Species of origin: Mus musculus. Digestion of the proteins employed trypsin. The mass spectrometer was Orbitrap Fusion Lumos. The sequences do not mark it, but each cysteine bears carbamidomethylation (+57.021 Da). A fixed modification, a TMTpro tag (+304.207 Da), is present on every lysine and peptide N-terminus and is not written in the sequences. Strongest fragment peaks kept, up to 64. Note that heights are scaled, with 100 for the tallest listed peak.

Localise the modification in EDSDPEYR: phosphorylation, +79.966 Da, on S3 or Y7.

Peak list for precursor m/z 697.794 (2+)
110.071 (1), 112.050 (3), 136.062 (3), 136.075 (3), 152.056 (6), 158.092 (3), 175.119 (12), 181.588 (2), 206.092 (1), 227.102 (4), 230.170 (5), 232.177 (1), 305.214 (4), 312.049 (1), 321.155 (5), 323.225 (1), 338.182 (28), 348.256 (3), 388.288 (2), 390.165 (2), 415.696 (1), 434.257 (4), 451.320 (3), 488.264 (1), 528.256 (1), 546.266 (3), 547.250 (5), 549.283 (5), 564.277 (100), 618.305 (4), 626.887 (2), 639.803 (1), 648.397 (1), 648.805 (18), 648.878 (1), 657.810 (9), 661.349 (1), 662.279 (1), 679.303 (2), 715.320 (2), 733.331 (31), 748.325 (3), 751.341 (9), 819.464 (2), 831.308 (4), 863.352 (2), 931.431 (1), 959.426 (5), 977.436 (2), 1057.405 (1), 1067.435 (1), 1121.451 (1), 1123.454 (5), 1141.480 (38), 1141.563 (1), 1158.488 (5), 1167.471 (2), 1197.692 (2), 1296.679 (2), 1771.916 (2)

Modification at S3 explains y2 at 338.182, y4 at 564.277 and b4 at 831.308; modification at Y7 does not. It is on S3, making the peptide EDS(ph)DPEYR.

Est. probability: 99%
Peak labels: {"y1 +R": 175.119, "y2 +Y": 338.182, "y4 +PE": 564.277, "y5 +D": 679.303, "b1 +E": 434.257, "b2 +D": 549.283, "b4 +S(ph)D": 831.308, "b6 +PE": 1057.405, "y1-NH3": 158.092, "y2-NH3": 321.155, "y4-H2O": 546.266, "y4-NH3": 547.250, "y5-NH3": 662.279, "y6-H3PO4": 748.325, "y7-H3PO4": 863.352, "b3-H3PO4": 618.305, "b4-H3PO4": 733.331, "b6-H3PO4": 959.426, "prec-H3PO4++": 648.805, "internal PE": 227.102, "internal PEY": 390.165, "Y immonium": 136.075, "whole tag": 305.214}